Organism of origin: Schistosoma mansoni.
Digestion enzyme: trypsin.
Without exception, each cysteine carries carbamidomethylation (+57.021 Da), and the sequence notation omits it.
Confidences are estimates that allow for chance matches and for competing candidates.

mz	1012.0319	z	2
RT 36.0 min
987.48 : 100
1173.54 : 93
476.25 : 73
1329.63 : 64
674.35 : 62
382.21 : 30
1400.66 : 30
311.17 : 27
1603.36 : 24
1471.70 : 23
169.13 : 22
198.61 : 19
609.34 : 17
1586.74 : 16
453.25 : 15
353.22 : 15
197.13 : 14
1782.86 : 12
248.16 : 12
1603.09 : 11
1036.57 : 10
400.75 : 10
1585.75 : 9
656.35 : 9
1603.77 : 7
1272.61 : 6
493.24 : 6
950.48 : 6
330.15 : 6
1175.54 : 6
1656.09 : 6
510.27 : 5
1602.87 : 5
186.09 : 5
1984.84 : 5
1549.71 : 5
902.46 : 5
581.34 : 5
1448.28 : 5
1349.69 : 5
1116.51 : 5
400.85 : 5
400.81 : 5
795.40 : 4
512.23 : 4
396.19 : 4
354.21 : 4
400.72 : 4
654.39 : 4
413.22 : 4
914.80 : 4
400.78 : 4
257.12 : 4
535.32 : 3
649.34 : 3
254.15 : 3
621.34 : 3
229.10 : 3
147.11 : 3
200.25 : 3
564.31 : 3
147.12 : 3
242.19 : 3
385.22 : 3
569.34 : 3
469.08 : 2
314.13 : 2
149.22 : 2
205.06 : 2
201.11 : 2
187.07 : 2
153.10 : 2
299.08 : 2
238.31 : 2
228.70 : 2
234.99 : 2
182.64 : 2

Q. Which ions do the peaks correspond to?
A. {"y1 +K": 147.11, "y2 +T": 248.16, "y4 +PM": 476.25, "y6 +PT": 674.35, "y9 +PSE": 987.48, "y10 +E": 1116.51, "y11 +G": 1173.54, "y12 +V": 1272.61, "y13 +G": 1329.63, "y14 +A": 1400.66, "y15 +A": 1471.70, "y16 +N": 1585.75, "b2 +IK": 242.19, "b11": 1036.57, "b14 +PSE": 1349.69, "y6-H2O": 656.35, "b5-NH3": 535.32, "internal PV-CO": 169.13, "internal NA": 186.09, "internal GE": 187.07, "internal PV": 197.13, "internal PM-CO": 201.11, "internal PM": 229.10, "internal NAA": 257.12, "internal PVN": 311.17, "internal EPS": 314.13, "internal TPM": 330.15, "internal PVNA": 382.21, "internal PVNAA": 453.25, "internal PVNAAG": 510.27, "internal PSEPT": 512.23}

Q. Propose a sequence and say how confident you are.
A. IKPVNAAGVGEPSEPTPMTK (prob. 99%)